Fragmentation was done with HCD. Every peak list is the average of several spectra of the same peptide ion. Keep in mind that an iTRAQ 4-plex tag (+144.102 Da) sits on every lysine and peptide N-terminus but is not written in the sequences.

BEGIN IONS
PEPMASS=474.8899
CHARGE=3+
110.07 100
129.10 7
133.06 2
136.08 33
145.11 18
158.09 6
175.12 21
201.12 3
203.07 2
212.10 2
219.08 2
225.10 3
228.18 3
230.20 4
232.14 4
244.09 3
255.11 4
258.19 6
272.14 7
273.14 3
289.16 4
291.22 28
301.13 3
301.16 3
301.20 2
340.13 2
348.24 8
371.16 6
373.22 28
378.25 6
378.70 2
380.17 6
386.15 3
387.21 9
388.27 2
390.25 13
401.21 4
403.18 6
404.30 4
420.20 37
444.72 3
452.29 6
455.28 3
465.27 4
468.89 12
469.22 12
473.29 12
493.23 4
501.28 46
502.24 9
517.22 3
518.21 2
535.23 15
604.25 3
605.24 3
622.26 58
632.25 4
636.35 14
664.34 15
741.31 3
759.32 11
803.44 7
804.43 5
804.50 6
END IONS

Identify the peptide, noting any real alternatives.
1. LDQYHSDMNR (near certain)

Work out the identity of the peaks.
* 175.12 = y1
* 289.16 = y2
* 420.20 = y3
* 535.23 = y4
* 622.26 = y5
* 759.32 = y6
* 380.17 = y6^2
* 258.19 = b1
* 373.22 = b2
* 501.28 = b3
* 664.34 = b4
* 401.21 = b5^2
* 444.72 = b6^2
* 502.24 = b7^2
* 158.09 = y1-NH3
* 272.14 = y2-NH3
* 403.18 = y3-NH3
* 517.22 = y4-H2O
* 518.21 = y4-NH3
* 604.25 = y5-H2O
* 605.24 = y5-NH3
* 741.31 = y6-H2O
* 371.16 = y6-H2O^2
* 493.23 = b7-H2O^2
* 230.20 = a1
* 473.29 = a3
* 636.35 = a4
* 468.89 = prec-H2O^3
* 203.07 = internal SD
* 225.10 = internal HS
* 244.09 = internal DQ
* 273.14 = internal YH-CO
* 301.13 = internal YH
* 340.13 = internal HSD
* 110.07 = immonium H
* 136.08 = immonium Y
* 145.11 = whole tag
* 469.22 = prec-H2O^3 M+1

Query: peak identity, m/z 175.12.
mz=175.12; ion=y1; description=the last residue (R), charge 1+

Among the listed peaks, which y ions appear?
y1, y2, y3, y4, y5 and y6.